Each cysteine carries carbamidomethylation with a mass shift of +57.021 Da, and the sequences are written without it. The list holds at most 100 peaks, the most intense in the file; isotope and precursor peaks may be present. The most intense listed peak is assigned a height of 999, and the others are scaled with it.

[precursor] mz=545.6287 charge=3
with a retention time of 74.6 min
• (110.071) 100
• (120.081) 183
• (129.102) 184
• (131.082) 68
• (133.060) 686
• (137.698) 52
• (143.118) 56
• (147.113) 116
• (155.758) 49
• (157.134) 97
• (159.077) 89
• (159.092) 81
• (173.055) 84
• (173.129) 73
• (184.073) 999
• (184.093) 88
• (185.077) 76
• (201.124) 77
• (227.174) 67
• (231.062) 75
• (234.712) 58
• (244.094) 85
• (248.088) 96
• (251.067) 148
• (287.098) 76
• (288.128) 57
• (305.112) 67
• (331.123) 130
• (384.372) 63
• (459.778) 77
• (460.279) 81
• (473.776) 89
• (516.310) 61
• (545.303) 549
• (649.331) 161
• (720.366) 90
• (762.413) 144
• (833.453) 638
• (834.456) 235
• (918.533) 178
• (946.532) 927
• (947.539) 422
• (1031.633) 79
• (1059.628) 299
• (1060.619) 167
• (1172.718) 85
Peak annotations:
  133.06 y1
  248.09 y2
  305.11 y3
  649.33 b5
  762.41 b6
  833.45 b7
  946.53 b8
  473.78 b8++
  1059.63 b9
  1172.72 b10
  231.06 y2-NH3
  287.10 y3-H2O
  1031.63 a9
  131.08 int. SA-CO
  159.08 int. SA
  173.06 int. GD
  173.13 int. LS-CO
  201.12 int. LS
  227.17 int. LI
  244.09 int. AGD
  331.12 int. SAGD
  834.46 b7 iso1
  947.54 b8 iso1
Candidate sequences:
* LYRTDLALILSAGDN [near certain]
Precursor mass error: -2.0 ppm; Backbone bonds with an ion: 9 of 14; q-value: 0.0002; Protein: Calbindin (Calb1, P12658); Residues: 247-261; Species: Mus musculus; Observed mass: 1633.864 Da; Residues the ladder does not order: L1-D5, S11-A12

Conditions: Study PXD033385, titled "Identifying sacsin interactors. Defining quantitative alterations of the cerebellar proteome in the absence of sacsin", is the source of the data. The study's record names Homo sapiens and Mus musculus. The digestion used trypsin. Fragmented by HCD.